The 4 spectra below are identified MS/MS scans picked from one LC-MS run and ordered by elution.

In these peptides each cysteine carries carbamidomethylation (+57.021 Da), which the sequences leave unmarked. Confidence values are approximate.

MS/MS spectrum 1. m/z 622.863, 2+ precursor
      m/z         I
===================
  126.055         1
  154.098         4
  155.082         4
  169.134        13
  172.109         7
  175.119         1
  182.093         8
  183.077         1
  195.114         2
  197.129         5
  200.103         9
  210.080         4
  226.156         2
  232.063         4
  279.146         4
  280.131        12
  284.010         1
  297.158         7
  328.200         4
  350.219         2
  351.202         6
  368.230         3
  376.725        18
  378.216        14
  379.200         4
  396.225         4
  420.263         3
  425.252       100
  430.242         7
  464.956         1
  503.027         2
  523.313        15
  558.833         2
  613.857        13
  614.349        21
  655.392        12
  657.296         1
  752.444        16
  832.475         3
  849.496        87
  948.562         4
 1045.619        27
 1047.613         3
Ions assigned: {"175.119": "y1", "430.242": "y4", "655.392": "y6", "328.200": "y6++", "752.444": "y7", "376.725": "y7++", "849.496": "y8", "425.252": "y8++", "948.562": "y9", "1045.619": "y10", "523.313": "y10++", "558.833": "y11++", "200.103": "b2", "297.158": "b3", "396.225": "b4", "832.475": "y8-NH3", "182.093": "b2-H2O", "183.077": "b2-NH3", "279.146": "b3-H2O", "280.131": "b3-NH3", "378.216": "b4-H2O", "379.200": "b4-NH3", "172.109": "a2", "368.230": "a4", "613.857": "prec-H2O++", "614.349": "prec-NH3++", "169.134": "internal PV-CO", "195.114": "internal PP", "197.129": "internal PV", "226.156": "internal PK", "420.263": "internal PPPK"}
Proposed peptide: QAPVPPPKPASR (confidence 99%)
Observed mass: 1243.711 Da

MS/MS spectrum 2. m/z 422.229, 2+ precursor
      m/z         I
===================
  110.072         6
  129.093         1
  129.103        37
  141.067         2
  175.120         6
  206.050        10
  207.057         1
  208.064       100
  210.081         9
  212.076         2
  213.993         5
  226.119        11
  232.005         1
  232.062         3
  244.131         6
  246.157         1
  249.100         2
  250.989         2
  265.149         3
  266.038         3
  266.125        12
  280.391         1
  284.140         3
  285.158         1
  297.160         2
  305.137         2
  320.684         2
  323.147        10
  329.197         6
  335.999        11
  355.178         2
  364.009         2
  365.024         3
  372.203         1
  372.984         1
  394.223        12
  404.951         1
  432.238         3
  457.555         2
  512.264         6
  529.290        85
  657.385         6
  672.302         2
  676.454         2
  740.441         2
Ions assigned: {"175.120": "y1", "246.157": "y2", "432.238": "y3", "529.290": "y4", "265.149": "y4++", "657.385": "y5", "329.197": "y5++", "512.264": "y4-NH3", "320.684": "y5-NH3++", "297.160": "b3-H2O", "355.178": "internal PWA"}
Proposed peptide: ADKPWAR (confidence 99%)
Observed mass: 842.443 Da

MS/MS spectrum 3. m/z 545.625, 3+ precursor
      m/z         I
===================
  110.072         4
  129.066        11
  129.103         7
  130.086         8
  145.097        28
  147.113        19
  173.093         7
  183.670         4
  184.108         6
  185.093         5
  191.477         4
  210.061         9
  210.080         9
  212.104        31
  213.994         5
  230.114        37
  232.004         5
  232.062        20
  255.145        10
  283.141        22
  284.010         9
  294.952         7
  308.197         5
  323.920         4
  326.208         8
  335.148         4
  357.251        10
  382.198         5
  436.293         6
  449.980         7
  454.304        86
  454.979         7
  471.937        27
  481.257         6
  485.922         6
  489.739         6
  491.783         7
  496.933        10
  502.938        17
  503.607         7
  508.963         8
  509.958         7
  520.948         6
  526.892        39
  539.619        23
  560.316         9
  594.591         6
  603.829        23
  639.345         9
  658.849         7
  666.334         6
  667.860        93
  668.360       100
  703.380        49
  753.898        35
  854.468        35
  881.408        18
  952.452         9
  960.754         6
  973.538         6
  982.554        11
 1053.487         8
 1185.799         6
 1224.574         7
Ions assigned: {"147.113": "y1", "357.251": "y3", "454.304": "y4", "854.468": "y8", "982.554": "y9", "491.783": "y9++", "560.316": "y10++", "603.829": "y11++", "639.345": "y12++", "667.860": "y13++", "703.380": "y14++", "753.898": "y15++", "502.938": "y15+++", "129.066": "b2", "230.114": "b3", "129.103": "y1-H2O", "130.086": "y1-NH3", "436.293": "y4-H2O", "658.849": "y13-H2O++", "212.104": "b3-H2O", "283.141": "b4-H2O", "382.198": "b9-H2O++", "539.619": "prec-H2O+++", "145.097": "internal AT-CO", "173.093": "internal AT", "308.197": "internal PPI", "110.072": "imm H", "668.360": "y13++ M+1"}
Proposed peptide: GATAGASHKGDEVPPIK (confidence 99%)
Observed mass: 1633.853 Da

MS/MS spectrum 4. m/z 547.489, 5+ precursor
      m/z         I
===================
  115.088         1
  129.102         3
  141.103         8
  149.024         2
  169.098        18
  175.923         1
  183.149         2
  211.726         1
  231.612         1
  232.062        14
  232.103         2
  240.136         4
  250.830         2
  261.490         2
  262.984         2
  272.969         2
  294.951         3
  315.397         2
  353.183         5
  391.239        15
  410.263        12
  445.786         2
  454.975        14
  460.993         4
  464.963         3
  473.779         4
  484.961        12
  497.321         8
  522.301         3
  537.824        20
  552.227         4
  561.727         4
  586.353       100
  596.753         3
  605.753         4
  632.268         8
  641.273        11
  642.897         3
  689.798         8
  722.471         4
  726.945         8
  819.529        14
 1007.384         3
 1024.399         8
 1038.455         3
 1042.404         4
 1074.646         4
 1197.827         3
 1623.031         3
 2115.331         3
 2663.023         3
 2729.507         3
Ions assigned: {"497.321": "y4", "722.471": "y6", "819.529": "y7", "410.263": "y7++", "445.786": "y8++", "1074.646": "y10", "537.824": "y10++", "586.353": "y11++", "391.239": "y11+++", "642.897": "y12++", "726.945": "y14++", "484.961": "y14+++", "1042.404": "b9", "605.753": "b11++", "641.273": "b12++", "689.798": "b13++", "129.102": "y1-H2O", "1024.399": "b9-H2O", "561.727": "b10-NH3++", "596.753": "b11-H2O++", "632.268": "b12-H2O++", "141.103": "internal PA-CO", "169.098": "internal PA", "240.136": "internal PAA", "353.183": "internal PPSA"}
Proposed peptide: ENTENHSETPAAPALPPSAPPKPRPK (confidence 90%)
Observed mass: 2732.409 Da

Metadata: Sample species: Homo sapiens. Protease used: trypsin. Fragmentation = HCD.